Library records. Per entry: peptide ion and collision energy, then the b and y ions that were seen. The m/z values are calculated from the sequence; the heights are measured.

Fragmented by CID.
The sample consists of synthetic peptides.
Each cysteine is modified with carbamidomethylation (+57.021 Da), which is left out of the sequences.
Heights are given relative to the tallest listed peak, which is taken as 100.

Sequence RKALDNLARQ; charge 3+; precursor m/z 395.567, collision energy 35
147.076 3 "y1";
235.166 2 "b4(2+)";
244.153 5 "y4(2+)";
285.203 4 "b2";
292.679 50 "b5(2+)";
301.174 3 "y5(2+)";
303.178 10 "y2";
349.701 9 "b6(2+)";
356.240 2 "b3";
358.688 3 "y6(2+)";
374.215 100 "y3";
406.243 6 "b7(2+)";
441.761 3 "b8(2+)";
450.749 4 "y8(2+)";
469.325 6 "b4";
487.299 27 "y4";
519.812 12 "b9(2+)";
584.352 16 "b5";
601.342 26 "y5";
698.394 4 "b6"

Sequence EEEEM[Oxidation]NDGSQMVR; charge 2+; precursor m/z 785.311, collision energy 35
259.092 19 "b2";
274.187 31 "y2";
339.174 4 "y6(2+)";
388.135 28 "b3";
396.687 2 "y7(2+)";
405.228 57 "y3";
453.709 13 "y8(2+)";
517.178 15 "b4";
527.226 13 "y9(2+)";
533.286 67 "y4";
591.748 24 "y10(2+)";
620.318 59 "y5";
656.269 80 "y11(2+)";
664.213 13 "b5";
677.340 100 "y6";
720.790 17 "y12(2+)";
778.256 7 "b6";
792.367 35 "y7";
893.283 26 "b7";
906.410 83 "y8";
950.304 7 "b8";
1037.336 11 "b9";
1053.445 54 "y9";
1165.395 20 "b10";
1182.488 26 "y10";
1296.435 9 "b11";
1311.530 6 "y11";
1395.504 37 "b12"

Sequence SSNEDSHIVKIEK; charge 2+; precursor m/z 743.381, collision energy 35
389.239 8 "y3";
418.157 4 "b4";
517.334 17 "y4";
533.184 12 "b5";
599.327 8 "y10(2+)";
605.807 100 "b11(2+)";
616.403 21 "y5";
620.216 8 "b6";
656.349 21 "y11(2+)";
670.328 25 "b12(2+)";
699.865 17 "y12(2+)";
729.487 8 "y6";
757.275 8 "b7";
866.546 8 "y7";
870.359 21 "b8";
953.578 21 "y8";
969.427 25 "b9";
1068.605 8 "y9";
1097.522 8 "b10";
1339.649 8 "b12"

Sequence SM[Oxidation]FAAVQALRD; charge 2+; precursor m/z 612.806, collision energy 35
235.075 9 "b2";
290.146 26 "y2";
382.143 12 "b3";
403.230 21 "y3";
453.180 14 "b4";
474.267 26 "y4";
495.772 4 "y9(2+)";
524.217 18 "b5";
546.287 100 "b10(2+)";
569.290 5 "y10(2+)";
602.326 31 "y5";
623.286 10 "b6";
701.394 33 "y6";
751.344 12 "b7";
772.431 32 "y7";
822.381 12 "b8";
843.468 21 "y8";
935.466 29 "b9";
990.537 40 "y9"

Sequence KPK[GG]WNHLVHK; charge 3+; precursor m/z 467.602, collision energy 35
147.113 5 "y1";
226.155 3 "b2";
248.666 2 "y4(2+)";
284.172 4 "y2";
317.195 2 "y5(2+)";
327.690 2 "b4(2+)";
374.217 2 "y6(2+)";
383.240 11 "y3";
384.711 4 "b5(2+)";
453.241 36 "b6(2+)";
467.256 1 "y7(2+)";
496.324 18 "y4";
509.783 22 "b7(2+)";
559.317 8 "b8(2+)";
588.325 7 "y8(2+)";
627.846 81 "b9(2+)";
633.383 6 "y5";
636.852 100 "y9(2+)";
654.372 3 "b4";
768.415 4 "b5";
1018.558 1 "b7";
1117.626 4 "b8"

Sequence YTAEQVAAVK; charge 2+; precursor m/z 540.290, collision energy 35
246.181 4 "y2";
265.118 29 "b2";
317.218 12 "y3";
388.255 13 "y4";
408.235 6 "y8(2+)";
458.759 4 "y9(2+)";
465.198 7 "b4";
487.324 11 "y5";
593.257 3 "b5";
615.382 18 "y6";
692.325 4 "b6";
744.425 21 "y7";
763.362 7 "b7";
815.462 100 "y8";
834.399 5 "b8";
916.510 9 "y9";
933.468 12 "b9"